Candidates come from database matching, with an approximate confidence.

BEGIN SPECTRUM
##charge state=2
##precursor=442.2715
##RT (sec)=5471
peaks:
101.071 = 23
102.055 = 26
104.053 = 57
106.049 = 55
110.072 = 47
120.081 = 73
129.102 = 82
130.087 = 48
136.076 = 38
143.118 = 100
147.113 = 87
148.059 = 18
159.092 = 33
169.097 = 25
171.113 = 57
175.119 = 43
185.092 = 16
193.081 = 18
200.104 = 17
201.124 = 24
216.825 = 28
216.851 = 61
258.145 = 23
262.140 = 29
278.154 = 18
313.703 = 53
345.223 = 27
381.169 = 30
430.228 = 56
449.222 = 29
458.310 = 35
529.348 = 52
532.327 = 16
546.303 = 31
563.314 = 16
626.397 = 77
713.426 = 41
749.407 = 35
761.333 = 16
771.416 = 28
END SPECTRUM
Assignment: GLSPALGLR (confidence 0.99)
Modified residues: none
Theoretical neutral mass: 882.5287 Da
Error: -0.3 ppm
Explained intensity: 32%
Cleavages seen: 6 of 8
Taxon: Homo sapiens
Neutral mass: 882.528 Da
Fragment matches: 143.118 (a2) | 171.113 (b2) | 175.119 (y1) | 258.145 (b3) | 313.703 (y6^2+) | 345.223 (y3) | 458.310 (y4) | 529.348 (y5) | 626.397 (y6) | 713.426 (y7)

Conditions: Source organism: Homo sapiens. Conditions of this sample: material: brain tissue; clinical group: idiopathic Parkinson's disease. The protease here was trypsin. The fragmentation method was HCD, and the measurements were made on Q Exactive HF.